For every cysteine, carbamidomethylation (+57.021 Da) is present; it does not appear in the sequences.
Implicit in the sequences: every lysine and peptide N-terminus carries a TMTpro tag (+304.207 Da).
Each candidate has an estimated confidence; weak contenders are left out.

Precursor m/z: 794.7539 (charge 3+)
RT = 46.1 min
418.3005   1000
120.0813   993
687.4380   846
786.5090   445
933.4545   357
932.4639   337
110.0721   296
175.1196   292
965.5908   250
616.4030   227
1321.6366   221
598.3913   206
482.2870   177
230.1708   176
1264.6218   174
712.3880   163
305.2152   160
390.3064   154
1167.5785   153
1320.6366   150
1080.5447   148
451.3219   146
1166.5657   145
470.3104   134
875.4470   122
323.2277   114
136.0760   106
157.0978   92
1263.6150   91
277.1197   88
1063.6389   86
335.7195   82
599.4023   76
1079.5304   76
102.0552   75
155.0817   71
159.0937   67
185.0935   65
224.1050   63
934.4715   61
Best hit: LPTAVFEGPSFGYTEHAVR
Probability: 99%
Modified residues: only the fixed ones; Elemental formula: C104[13C]7H165N25[15N]2O31; Calculated mass: 2381.2340 Da; Intensity explained: 76%; Cleavages seen: 12 of 18; Measured neutral mass: 2381.240 Da; Residues the ladder does not order: P2-T3, F6-E7, Y13-E15, H16-V18
Matched peaks: 418.3005 = b1 | 120.0813 = imm(F) | 687.4380 = b4 | 786.5090 = b5 | 932.4639 = y8 | 110.0721 = imm(H) | 175.1196 = y1 | 616.4030 = b3 | 1321.6366 = y12 iso1 | 598.3913 = b3-18 | 482.2870 = y4 | 305.2152 = tag ion | 390.3064 = a1 | 1167.5785 = y10 iso1 | 1320.6366 = y12 | 1166.5657 = y10 | 875.4470 = y7 | 136.0760 = imm(Y) | 157.0978 = PS-28 internal | 1263.6150 = y11 | 277.1197 = FE internal | 1079.5304 = y9 | 102.0552 = imm(E) | 155.0817 = GP internal | 185.0935 = PS internal

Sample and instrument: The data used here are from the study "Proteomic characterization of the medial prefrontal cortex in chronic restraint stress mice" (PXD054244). The analysed material came from Mus musculus. The sample: material: medial prefrontal cortex. Peptides were generated by digestion with trypsin. Mass spectrometer used: Orbitrap Fusion Lumos.